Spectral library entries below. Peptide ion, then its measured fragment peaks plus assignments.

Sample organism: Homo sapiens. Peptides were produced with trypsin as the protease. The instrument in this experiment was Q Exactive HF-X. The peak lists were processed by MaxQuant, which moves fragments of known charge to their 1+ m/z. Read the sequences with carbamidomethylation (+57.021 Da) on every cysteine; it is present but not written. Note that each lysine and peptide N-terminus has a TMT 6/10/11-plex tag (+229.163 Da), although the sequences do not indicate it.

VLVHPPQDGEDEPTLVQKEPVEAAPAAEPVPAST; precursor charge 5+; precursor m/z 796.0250
3037.629[23] b24; 2966.591[23] b23; 2895.554[20] b22; 2766.510[12] b21; 2570.389[62] b19
2552.375[7] b19-H2O; 2441.346[26] b18; 2386.423[44]; 1956.029[8] b16; 1892.947[11]
1856.960[21] b15; 1838.950[13] b15-H2O; 1743.877[35] b14; 1725.866[54] b14-H2O; 1699.851[7]
1590.842[50]; 1572.822[7]; 1545.776[100] b12; 1517.781[9] a12; 1416.733[47] b11
1351.653[8]; 1301.706[13] b10; 1115.642[37] b8; 1082.605[7]; 1042.529[14]
1025.620[7]; 1011.569[7]; 1000.615[8] b7; 913.485[8]; 868.332[7]
739.290[8]; 678.451[67] b4; 650.456[9] a4; 615.367[10] QKE internal; 565.298[21] PVEAAP internal
551.320[6]; 541.392[28] b3; 466.230[10] PAAEP internal; 452.251[18] PVPAS internal; 442.323[9] b2
397.208[10] PVEA internal; 375.188[62] y4; 369.177[41] EAAP internal; 357.177[15] y4-H2O; 343.254[9]
341.182[10]; 339.166[42]; 329.193[15]; 326.171[12] EPV internal; 298.140[7] AEP internal
294.178[7]; 256.130[23] PAS internal; 240.134[27] AAP internal; 230.170[18] tag ion; 207.098[20] y2
197.129[17] PV internal; 189.087[17] y2-H2O; 181.097[10]; 171.076[10]; 169.134[28] PV-CO internal
169.097[65] AP internal; 141.102[33] AP-CO internal; 120.066[10] y1; 102.055[8] y1-H2O
Probability: 98%

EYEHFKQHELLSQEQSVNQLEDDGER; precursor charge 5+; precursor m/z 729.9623
2472.261[17] b16; 2454.248[51] b16-H2O; 2437.228[12]; 2427.256[4]; 2410.252[5]
2385.228[26] b15; 2367.210[8] b15-H2O; 2274.195[13]; 2257.169[73] b14; 2239.150[15] b14-H2O
2229.174[8] a14; 2212.166[6]; 2144.382[4]; 2128.126[45] b13; 2110.114[42] b13-H2O
2100.130[8] a13; 2082.122[4]; 2017.095[22]; 2000.070[30] b12; 1982.056[61] b12-H2O
1972.070[4] a12; 1913.035[84] b11; 1885.041[15] a11; 1799.951[100] b10; 1771.956[17] a10
1686.867[98] b9; 1658.871[16] a9; 1557.824[28] b8; 1529.830[21] a8; 1458.834[51]
1420.765[19] b7; 1394.763[5]; 1392.771[4] a7; 1292.706[12] b6; 1075.466[29] y9
1058.438[6] y9-NH3; 1040.426[10]; 961.424[7] y8; 944.396[7] y8-NH3; 943.412[5] y8-H2O
833.364[30] y7; 788.379[8] b4; 720.280[44] y6; 702.270[7] y6-H2O; 651.319[7] b3
591.237[21] y5; 476.210[22] y4; 361.183[41] y3; 327.130[4]; 258.109[4] QE internal
243.109[9] NQ internal; 240.098[4] QE-H2O internal; 230.170[6] tag ion; 226.082[6]; 216.098[6] SQ internal
213.116[5]; 198.087[6] SQ-H2O internal; 181.061[4]; 175.119[15] y1; 159.113[6]
132.077[5]; 110.071[4] H immonium; 102.055[7] E immonium; 101.071[12] Q immonium
Probability: 99%

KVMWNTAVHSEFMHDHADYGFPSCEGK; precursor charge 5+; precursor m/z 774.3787
3711.055[11]; 3668.024[27]; 3650.006[65]; 3646.049[22]; 3632.983[21]
3538.964[48]; 3522.946[29]; 3410.909[76]; 3297.818[60]; 3280.792[9]
3169.764[28]; 3044.950[22]; 3029.546[14]; 3027.750[27]; 2934.421[23]
2829.701[16]; 2815.349[100] b20; 2757.323[10]; 2730.329[13]; 2641.427[16]
2595.264[81] b18; 2526.387[19]; 2509.364[24]; 2480.235[14] b17; 2409.194[25] b16
2398.325[26]; 2381.204[28] a16; 2272.143[13] b15; 2261.271[40]; 2089.223[20]
2020.052[9] b13; 1986.184[9]; 1741.944[14] b11; 1612.903[9] b10; 1547.821[82]
1525.874[11] b9; 1388.813[50] b8; 1289.746[51] b7; 1218.708[23] b6; 906.456[72] y6
809.404[34] y5; 765.175[12]; 762.044[39]; 761.843[44]; 761.643[31]
758.052[13] b15+++; 731.209[11]; 731.008[15]; 722.371[31] y4; 562.341[32] y3
433.297[61] y2; 376.276[16] y1; 328.151[15]; 257.125[14]; 248.181[47]
230.170[34] tag ion; 200.092[25]; 175.119[14]; 172.097[45]; 157.097[10]
133.043[9] C(cam) immonium; 120.081[26] F immonium; 110.071[41] H immonium; 101.071[21]
Probability: 99%

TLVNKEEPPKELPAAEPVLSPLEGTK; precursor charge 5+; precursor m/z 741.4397
2963.631[7]; 2899.639[4]; 2812.640[5] b20-H2O; 2629.534[35]; 2612.521[3] b18-H2O
2602.542[5]; 2531.468[35] b17; 2434.416[100] b16; 2406.421[10] a16; 2305.374[25] b15
2278.292[3]; 2277.378[3] a15; 2234.336[17] b14; 2222.185[6]; 2206.340[3] a14
2125.220[6]; 2066.247[32] b12; 2038.255[2] a12; 1953.162[11] b11; 1272.756[14] b7
1244.760[2] a7; 1233.686[5]; 1143.713[3] b6; 1120.603[14]; 1103.578[7]
1102.592[5]; 992.545[22]; 991.542[9]; 975.518[3]; 960.555[4] y7
876.515[6]; 873.524[21] y6; 855.514[5] y6-H2O; 776.472[6] y5; 763.475[11]
762.471[7]; 676.443[14]; 675.439[11]; 663.387[17] y4; 645.377[5] y4-H2O
560.361[2]; 534.345[23] y3; 489.360[40]; 477.323[6] y2; 473.328[4]
433.172[5]; 379.234[4]; 376.275[57] y1; 362.207[9]; 357.177[6]
344.197[3]; 340.186[4] ELP internal; 249.123[35]; 244.093[3]; 242.150[8]
230.170[11] tag ion; 221.128[29]; 211.144[7] LP internal; 197.128[5] PV internal; 183.149[10] LP-CO internal
169.133[6] PV-CO internal; 120.081[6]; 110.071[3]; 101.071[3]
Probability: 99%

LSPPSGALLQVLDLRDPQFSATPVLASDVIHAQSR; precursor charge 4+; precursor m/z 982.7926
4753.646[10]; 3928.996[18]; 3728.079[7]; 3559.995[24]; 3532.002[4]
2636.392[6] y24; 2536.398[39] b22; 2518.386[25] b22-H2O; 2508.401[12] a22; 2492.375[20]
2435.350[18] b21; 2409.272[4]; 2364.311[16] b20; 2346.297[5] b20-H2O; 2277.283[14] b19
2249.287[5] a19; 2131.220[28]; 2102.216[7]; 2016.264[5]; 1905.108[56] b16
1790.074[13] b15; 1716.955[6]; 1645.917[8]; 1520.886[10] b13; 1516.880[6]
1493.801[5] y14; 1403.790[12]; 1392.759[78] y13; 1295.708[10] y12; 1292.778[14] b11
1290.704[9]; 1196.637[39] y11; 1193.712[10] b10; 1083.554[62] y10; 1065.651[21] b9
1065.597[5]; 1016.518[5]; 1012.517[46] y9; 952.567[55] b8; 925.485[16] y8
839.483[100] b7; 810.457[29] y7; 768.445[11] b6; 750.434[10] b6-H2O; 711.388[21] y6
598.823[4] y11++; 598.305[36] y5; 461.246[16] y4; 430.286[30] b2; 390.210[5] y3
384.726[4]; 343.254[17] b1; 315.259[5] a1; 310.212[11] PVL internal; 298.176[4] TPV internal
248.181[4]; 242.150[8] LQ internal; 230.170[20] tag ion; 226.118[4] PQ internal; 197.128[23] PV internal
175.119[7] y1; 169.134[21] PV-CO internal; 120.081[14] F immonium; 110.071[9] H immonium
Probability: 99%